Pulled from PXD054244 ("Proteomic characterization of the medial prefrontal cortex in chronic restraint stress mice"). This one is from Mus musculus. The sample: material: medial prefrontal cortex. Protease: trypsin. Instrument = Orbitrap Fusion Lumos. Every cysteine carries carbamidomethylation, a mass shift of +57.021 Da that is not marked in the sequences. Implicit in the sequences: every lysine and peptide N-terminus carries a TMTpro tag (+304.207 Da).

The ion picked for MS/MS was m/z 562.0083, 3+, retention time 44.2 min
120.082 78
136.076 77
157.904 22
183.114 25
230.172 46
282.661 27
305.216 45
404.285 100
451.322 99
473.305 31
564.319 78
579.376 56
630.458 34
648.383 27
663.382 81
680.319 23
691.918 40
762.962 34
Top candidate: VCVLSELQK
ID confidence: 0.99
Chemical formula: C62[13C]14H132N14[15N]4O21S
Monoisotopic mass: 1682.9886 Da
Precursor mass error: +8.6 ppm
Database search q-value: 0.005
Protein: Phosphatidylinositol 3,4,5-trisphosphate-dependent Rac exchanger 2 protein (Prex2, Q3LAC4)
Organism: Mus musculus
Order not fixed by the main ion series: L4-L7
Peak assignments:
120.082 78 ?
136.076 77 ?
157.904 22 ?
183.114 25 ?
230.172 46 ?
282.661 27 ?
305.216 45 intact tag
404.285 100 b1
451.322 99 y1
473.305 31 ?
564.319 78 b2
579.376 56 y2
630.458 34 ?
648.383 27 ?
663.382 81 b3
680.319 23 ?
691.918 40 ?
762.962 34 ?